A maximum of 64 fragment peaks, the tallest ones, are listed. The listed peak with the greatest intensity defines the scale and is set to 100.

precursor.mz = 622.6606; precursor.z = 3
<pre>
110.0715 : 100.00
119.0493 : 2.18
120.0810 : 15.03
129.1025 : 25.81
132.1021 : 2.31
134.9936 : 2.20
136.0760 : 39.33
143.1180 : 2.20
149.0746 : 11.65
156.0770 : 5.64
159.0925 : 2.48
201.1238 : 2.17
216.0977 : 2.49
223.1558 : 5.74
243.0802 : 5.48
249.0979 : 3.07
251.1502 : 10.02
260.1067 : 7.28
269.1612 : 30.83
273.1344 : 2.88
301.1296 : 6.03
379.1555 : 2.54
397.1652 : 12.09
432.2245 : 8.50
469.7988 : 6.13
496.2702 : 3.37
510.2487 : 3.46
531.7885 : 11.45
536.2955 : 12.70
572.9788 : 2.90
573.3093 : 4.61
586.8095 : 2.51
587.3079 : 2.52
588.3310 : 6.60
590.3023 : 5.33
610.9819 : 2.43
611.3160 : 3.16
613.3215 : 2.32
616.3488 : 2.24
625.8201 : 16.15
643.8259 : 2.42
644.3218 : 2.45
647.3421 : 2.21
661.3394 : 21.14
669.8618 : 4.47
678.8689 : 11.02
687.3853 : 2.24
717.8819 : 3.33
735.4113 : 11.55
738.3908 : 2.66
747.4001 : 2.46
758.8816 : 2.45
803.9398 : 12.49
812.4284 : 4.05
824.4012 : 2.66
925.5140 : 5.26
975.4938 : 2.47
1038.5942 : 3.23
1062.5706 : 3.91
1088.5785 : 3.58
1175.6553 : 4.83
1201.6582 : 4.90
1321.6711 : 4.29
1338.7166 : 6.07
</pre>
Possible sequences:
- MQHLIAREAEAAIYHL [99%]
PTMs: none
Monoisotopic mass: 1864.9618 Da
Precursor error: -1.0 ppm
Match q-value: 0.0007
Source protein: Pyruvate kinase PKM (PKM, P14618)
Order taken from the database: M1-Q2, I5-A6, R7-E10
Peaks accounted for: immonium H (110.0715); immonium Y (136.0760); y2 (269.1612); b12++ (661.3394); b11++ (625.8201); y14+++ (536.2955); y14++ (803.9398); b3 (397.1652); y13++ (735.4113); y12++ (678.8689); y2-H2O (251.1502); y3 (432.2245); b2 (260.1067); y12-H2O (1338.7166); YH internal (301.1296); b2-NH3 (243.0802); b10++ (590.3023); y12-H2O++ (669.8618); b12 (1321.6711); b4 (510.2487); b13++ (717.8819); YH-CO internal (273.1344); b3-H2O (379.1555); y10++ isotope (587.3079); y10++ (586.8095); y11-H2O++ (613.3215); y1 (132.1021); y5 (616.3488); y6 (687.3853)

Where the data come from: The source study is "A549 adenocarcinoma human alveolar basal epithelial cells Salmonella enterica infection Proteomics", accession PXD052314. Species in the dataset: Escherichia coli and Homo sapiens. Recorded for this sample: strain: A549; material: cells. Digestion protocol: none (no protease). Peptides were fragmented with HCD and the spectra were recorded on Orbitrap Exploris 480.